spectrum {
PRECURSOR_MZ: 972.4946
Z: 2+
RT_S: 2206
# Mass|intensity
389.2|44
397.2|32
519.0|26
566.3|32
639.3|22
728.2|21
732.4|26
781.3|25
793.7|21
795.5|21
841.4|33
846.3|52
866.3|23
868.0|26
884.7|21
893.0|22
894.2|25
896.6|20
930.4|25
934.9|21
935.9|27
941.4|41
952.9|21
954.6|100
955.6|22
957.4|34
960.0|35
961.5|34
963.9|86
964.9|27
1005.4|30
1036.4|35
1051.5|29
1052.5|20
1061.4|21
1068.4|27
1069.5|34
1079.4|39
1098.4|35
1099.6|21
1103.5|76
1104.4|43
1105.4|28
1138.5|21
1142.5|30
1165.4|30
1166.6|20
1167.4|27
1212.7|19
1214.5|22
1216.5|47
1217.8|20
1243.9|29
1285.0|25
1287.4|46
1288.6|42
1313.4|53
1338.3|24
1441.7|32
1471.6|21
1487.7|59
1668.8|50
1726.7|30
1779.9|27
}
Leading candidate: LETIAEALEQNDLDLEK, 99%
Mods: none | Elemental formula: C83H138N20O33 | Monoisotopic mass: 1942.9735 Da | Precursor error: +0.6 ppm | Bond coverage: 8 of 16 | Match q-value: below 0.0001 | Measured neutral mass: 1942.975 Da
Ions assigned:
389.2  y3
639.3  b6-H2O
728.2  b7
732.4  y6
841.4  b8
846.3  y7
1098.4  b10
1103.5  y9
1104.4  y9 M+1
1216.5  y10
1287.4  y11
1288.6  y11 M+1
1487.7  y13
1668.8  b15
1779.9  b16-H2O

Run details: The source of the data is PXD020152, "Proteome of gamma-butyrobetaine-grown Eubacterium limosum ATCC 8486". The sample derives from Eubacterium limosum. The sample: strain: ATCC 8486; genome: CP019962.1; material: cells; treatment: gamma-butyrobetaine as growth substrate; dose: 50 mM; medium: defined anaerobic low salt medium. The digesting enzyme was trypsin. Run on Orbitrap Fusion. Low-resolution MS/MS; allow 0.5 m/z on fragment masses.